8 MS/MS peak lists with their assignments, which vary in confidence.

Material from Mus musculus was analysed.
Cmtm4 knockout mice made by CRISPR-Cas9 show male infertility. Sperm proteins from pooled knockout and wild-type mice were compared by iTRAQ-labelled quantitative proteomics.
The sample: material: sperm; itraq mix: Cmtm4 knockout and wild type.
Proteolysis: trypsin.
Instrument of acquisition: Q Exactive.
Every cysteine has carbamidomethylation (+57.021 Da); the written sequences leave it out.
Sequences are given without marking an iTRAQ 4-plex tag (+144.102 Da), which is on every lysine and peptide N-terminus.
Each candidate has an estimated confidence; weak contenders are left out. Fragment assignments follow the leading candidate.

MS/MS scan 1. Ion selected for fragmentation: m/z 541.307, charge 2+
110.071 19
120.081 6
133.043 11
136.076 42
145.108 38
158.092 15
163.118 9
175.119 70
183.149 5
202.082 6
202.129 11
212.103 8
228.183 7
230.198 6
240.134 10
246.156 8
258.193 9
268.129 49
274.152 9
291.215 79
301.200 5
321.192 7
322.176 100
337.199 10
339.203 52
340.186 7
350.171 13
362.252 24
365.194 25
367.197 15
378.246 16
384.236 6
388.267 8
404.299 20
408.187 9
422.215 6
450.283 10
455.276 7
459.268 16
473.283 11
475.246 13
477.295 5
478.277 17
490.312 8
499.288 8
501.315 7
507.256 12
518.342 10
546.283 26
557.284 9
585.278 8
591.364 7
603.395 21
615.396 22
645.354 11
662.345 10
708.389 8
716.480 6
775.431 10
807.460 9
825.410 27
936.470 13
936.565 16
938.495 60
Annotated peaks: nothing assigned
Interpretation: not identified

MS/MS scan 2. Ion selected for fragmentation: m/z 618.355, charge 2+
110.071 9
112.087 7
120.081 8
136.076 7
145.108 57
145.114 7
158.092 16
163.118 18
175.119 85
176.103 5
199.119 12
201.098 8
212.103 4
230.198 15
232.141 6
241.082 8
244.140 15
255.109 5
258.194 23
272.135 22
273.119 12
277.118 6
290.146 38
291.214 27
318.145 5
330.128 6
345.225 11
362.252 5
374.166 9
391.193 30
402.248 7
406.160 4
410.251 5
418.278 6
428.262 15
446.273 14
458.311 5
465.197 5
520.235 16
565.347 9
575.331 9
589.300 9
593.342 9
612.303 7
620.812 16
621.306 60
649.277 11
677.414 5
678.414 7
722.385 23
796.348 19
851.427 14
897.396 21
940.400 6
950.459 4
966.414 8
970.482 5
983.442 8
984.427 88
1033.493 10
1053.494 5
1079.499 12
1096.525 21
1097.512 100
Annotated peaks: nothing assigned
Interpretation: unknown

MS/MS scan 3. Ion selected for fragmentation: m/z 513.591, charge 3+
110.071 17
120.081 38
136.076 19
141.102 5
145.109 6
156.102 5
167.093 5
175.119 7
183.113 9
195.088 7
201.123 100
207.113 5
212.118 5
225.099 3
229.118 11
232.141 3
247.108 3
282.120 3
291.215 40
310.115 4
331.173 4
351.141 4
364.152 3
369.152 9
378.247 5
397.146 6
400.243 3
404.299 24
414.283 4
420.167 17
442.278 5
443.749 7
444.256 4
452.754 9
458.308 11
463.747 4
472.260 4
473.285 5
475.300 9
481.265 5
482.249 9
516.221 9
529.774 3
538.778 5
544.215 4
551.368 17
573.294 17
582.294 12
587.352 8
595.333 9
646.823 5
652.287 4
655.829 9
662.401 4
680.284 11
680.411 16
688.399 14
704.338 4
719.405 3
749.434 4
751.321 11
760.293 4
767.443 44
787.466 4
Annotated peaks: nothing assigned
Interpretation: unknown

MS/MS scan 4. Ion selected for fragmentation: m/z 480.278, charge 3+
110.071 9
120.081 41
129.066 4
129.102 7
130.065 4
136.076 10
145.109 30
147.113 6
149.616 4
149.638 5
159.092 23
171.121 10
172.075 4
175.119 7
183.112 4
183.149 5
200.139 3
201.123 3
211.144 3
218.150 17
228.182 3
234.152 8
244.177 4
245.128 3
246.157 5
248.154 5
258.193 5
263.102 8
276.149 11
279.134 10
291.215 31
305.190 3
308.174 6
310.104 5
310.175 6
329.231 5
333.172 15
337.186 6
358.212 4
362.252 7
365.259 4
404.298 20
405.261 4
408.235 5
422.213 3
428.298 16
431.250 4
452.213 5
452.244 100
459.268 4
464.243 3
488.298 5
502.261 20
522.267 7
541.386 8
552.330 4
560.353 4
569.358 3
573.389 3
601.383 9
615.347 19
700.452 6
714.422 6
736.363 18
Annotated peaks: 291.215 -> y1, 404.298 -> y2, 246.157 -> b1, 522.267 -> b3, 736.363 -> b5, 120.081 -> imm(F), 159.092 -> imm(W), 145.109 -> whole tag
Interpretation: TEFVDLWLK (65%)

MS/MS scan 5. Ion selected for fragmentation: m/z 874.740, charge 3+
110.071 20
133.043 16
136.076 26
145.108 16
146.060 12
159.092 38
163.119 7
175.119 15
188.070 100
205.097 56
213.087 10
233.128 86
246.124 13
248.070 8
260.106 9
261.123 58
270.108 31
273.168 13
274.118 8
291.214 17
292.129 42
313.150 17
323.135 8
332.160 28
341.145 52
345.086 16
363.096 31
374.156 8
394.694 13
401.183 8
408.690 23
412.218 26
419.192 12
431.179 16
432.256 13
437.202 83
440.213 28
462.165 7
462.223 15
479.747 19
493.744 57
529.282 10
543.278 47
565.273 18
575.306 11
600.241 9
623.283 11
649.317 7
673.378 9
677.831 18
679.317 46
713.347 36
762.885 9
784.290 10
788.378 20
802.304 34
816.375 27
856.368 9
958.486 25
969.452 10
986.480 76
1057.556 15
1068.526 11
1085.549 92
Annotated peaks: nothing assigned
Interpretation: no reliable match

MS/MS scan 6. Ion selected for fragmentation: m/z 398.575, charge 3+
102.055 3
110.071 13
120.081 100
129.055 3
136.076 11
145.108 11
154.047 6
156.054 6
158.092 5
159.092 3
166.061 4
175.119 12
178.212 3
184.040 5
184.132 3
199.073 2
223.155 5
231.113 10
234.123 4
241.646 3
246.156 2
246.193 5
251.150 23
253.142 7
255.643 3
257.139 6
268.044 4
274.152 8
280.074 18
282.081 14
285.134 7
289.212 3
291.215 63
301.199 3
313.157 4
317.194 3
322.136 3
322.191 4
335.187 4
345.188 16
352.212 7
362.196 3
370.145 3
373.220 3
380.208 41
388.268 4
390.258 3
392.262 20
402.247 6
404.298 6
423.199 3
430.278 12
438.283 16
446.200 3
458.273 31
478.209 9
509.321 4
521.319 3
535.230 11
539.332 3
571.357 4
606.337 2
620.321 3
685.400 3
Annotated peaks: 291.215 -> y1, 438.283 -> y2, 509.321 -> y3, 274.152 -> b1, 345.188 -> b2, 458.273 -> b3, 571.357 -> b4, 685.400 -> b5, 606.337 -> y4-NH3, 246.156 -> a1, 317.194 -> a2, 430.278 -> a3, 102.055 -> imm(E), 120.081 -> imm(F), 145.108 -> whole tag
Interpretation: EALINAFK (95%)
Monoisotopic mass: 1192.7059 Da
Order taken from the database: none

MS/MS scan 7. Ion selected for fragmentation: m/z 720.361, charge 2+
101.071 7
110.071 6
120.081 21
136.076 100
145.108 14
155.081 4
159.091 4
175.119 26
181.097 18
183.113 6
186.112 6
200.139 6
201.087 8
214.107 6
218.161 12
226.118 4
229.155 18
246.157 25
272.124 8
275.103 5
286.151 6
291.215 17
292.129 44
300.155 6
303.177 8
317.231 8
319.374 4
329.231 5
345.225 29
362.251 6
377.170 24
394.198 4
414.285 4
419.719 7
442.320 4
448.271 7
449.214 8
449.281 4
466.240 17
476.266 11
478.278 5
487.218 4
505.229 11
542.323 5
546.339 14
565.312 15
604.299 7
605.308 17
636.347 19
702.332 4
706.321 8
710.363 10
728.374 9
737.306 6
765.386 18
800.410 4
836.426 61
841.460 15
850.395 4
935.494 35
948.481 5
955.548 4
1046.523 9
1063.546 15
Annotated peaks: nothing assigned
Interpretation: no reliable match

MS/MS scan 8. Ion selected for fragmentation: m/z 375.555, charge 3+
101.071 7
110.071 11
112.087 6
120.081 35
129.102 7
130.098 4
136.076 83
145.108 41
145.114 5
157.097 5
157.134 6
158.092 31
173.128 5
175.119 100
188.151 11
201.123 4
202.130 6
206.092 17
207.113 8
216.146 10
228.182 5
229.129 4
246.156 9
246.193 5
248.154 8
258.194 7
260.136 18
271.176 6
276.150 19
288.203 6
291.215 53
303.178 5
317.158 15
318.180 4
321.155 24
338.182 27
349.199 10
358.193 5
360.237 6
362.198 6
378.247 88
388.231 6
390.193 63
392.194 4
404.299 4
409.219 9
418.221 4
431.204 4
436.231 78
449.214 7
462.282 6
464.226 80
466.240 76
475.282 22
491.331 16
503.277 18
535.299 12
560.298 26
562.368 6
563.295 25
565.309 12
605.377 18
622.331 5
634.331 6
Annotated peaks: 291.215 -> y1, 378.247 -> y2, 491.331 -> y3, 562.368 -> y4, 260.136 -> b1, 317.158 -> b2, 464.226 -> b3, 563.295 -> b4, 634.331 -> b5, 360.237 -> y2-H2O, 436.231 -> a3, 535.299 -> a4, 318.180 -> int FVA, 120.081 -> imm(F), 145.108 -> whole tag
Interpretation: DGFVALSK (95%)
Monoisotopic mass: 1123.6481 Da
Order taken from the database: none